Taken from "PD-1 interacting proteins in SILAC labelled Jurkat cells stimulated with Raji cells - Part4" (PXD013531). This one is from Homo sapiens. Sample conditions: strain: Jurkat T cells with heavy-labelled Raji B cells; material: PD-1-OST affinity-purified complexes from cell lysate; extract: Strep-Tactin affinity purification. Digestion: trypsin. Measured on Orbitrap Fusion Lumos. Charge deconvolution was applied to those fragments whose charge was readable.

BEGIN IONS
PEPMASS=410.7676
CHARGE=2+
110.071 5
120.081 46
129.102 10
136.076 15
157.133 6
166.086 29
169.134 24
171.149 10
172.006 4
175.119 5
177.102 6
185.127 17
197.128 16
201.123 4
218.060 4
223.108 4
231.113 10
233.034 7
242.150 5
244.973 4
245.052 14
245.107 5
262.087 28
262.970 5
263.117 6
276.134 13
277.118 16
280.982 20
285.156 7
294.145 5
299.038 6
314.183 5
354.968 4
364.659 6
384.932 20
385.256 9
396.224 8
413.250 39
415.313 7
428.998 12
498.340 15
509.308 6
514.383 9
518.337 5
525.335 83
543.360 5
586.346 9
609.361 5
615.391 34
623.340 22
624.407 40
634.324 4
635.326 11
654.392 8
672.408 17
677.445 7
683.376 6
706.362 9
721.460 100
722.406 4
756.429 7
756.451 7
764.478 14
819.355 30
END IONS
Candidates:
  VPVNLLR(+10) (95%)
PTMs: a heavy SILAC label on R7 | Chemical formula: C31[13C]6H67N7[15N]4O9 | Theoretical neutral mass: 819.5206 Da | Intensity explained: 30% | Cleavages seen: 4 of 6 | Taxon: Homo sapiens | Neutral mass: 819.521 Da | Stretches of unproven order: N4-L6
What each peak is: 185.127: y1 +R(+10); 525.335: y4 +NLL; 624.407: y5 +V; 721.460: y6 +P; 197.128: b2 +VP; 169.134: a2